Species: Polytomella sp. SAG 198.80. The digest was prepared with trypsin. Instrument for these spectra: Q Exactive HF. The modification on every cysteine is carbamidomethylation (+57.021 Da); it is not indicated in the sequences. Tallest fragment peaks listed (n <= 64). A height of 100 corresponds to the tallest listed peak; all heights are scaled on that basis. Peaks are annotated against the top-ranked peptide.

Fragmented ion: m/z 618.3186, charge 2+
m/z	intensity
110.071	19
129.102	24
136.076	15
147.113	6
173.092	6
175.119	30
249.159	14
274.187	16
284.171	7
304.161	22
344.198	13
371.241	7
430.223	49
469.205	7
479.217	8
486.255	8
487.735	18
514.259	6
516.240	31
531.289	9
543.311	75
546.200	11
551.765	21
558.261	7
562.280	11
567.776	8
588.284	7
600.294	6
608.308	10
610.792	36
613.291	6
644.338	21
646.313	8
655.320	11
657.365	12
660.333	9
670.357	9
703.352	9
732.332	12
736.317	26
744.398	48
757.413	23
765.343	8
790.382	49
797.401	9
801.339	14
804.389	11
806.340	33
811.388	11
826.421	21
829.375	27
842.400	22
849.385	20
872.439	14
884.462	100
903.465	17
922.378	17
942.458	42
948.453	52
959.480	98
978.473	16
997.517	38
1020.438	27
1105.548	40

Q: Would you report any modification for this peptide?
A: No reportable modification.

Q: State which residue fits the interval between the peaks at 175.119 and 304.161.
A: That is a gap of 129.042, so it matches glutamate (E) (residue mass 129.043).

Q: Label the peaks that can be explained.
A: y1 (175.119), y2 (304.161), y4 (516.240), y5 (644.338), y6 (757.413), y7 (872.439), y8 (959.480), b4 (479.217), y8-NH3 (942.458), a2 (249.159), immonium Y (136.076)

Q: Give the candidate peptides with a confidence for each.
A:
* YLSDLKPDER - confident

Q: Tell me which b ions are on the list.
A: b4.

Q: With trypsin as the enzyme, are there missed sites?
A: Missed cleavages: none.

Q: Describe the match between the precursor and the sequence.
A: Calculation gives m/z 618.3170, hence an error of +2.7 ppm.